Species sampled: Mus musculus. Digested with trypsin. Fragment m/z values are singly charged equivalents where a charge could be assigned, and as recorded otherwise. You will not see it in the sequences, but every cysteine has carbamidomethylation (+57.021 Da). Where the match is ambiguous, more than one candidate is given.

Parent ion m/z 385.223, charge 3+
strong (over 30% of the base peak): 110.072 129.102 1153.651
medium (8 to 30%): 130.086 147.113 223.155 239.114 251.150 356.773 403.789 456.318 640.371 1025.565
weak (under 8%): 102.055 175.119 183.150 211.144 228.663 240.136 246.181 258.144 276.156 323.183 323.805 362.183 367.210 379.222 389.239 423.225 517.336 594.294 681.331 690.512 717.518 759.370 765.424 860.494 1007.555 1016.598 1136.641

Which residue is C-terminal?
It is lysine (K).

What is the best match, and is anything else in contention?
* HLEKEKLEK - very high, 99%

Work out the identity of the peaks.
precursor: 1153.651
y1-H2O: 129.102
imm H: 110.072
y1: 147.113
y1-NH3: 130.086
b2: 251.150
a2: 223.155
b8: 1007.555
b3-H2O: 362.183
y8: 1016.598
y3: 389.239
b7-H2O: 860.494
precursor-H2O^3: 379.222
y2-H2O: 258.144
b6: 765.424
y4: 517.336
imm E: 102.055
y2: 276.156

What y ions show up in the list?
y1, y2, y3, y4 and y8.

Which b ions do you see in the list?
b2, b6 and b8.